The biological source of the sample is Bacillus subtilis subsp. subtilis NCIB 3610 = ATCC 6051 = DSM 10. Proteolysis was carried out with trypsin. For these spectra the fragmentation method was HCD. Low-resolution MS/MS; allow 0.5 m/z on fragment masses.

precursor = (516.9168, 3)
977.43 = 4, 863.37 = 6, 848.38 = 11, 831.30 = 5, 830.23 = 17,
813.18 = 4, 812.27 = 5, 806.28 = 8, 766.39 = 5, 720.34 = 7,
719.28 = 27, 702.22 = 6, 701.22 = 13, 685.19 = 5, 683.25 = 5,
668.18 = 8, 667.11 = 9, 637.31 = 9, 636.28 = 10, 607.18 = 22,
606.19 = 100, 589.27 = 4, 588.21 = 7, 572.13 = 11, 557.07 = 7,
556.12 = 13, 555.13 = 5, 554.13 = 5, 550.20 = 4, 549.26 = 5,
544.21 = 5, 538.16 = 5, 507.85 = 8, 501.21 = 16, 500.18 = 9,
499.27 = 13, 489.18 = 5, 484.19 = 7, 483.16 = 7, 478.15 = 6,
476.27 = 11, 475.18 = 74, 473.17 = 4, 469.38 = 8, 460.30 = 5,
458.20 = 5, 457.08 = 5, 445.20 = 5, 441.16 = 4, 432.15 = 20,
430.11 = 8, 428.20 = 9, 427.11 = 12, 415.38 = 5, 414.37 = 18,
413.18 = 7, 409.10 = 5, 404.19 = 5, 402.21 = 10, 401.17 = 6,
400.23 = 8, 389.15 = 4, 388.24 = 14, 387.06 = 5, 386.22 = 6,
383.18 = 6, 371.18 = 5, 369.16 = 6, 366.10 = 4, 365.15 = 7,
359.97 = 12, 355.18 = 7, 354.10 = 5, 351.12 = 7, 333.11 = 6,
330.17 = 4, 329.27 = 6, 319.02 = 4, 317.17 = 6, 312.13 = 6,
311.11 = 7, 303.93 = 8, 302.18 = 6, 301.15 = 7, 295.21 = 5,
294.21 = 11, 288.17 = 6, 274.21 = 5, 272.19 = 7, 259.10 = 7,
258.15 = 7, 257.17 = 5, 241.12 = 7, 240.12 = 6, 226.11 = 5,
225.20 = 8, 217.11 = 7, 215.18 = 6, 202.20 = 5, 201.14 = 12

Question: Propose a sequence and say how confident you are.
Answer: {"TAEQAAEEIMSNVR": "99%"}

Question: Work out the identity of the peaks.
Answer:
388.24	y3 +NVR
475.18	y4 +S
606.19	y5 +M
719.28	y6 +I
848.38	y7 +E
977.43	y8 +E
489.18	y8^2
430.11	b4
501.21	b5 +A
701.22	b7 +AE
830.23	b8 +E
588.21	y5-18
483.16	b5-18
554.13	b6-18
555.13	b6-17
572.13	b6 or b11-18^2
389.15	y3 M+1
476.27	y4 M+1
607.18	y5 M+1
702.22	b7 M+1
720.34	y6 M+1

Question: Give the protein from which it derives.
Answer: Uncharacterized protein YqjN (yqjN, P54551), residues 316 to 329.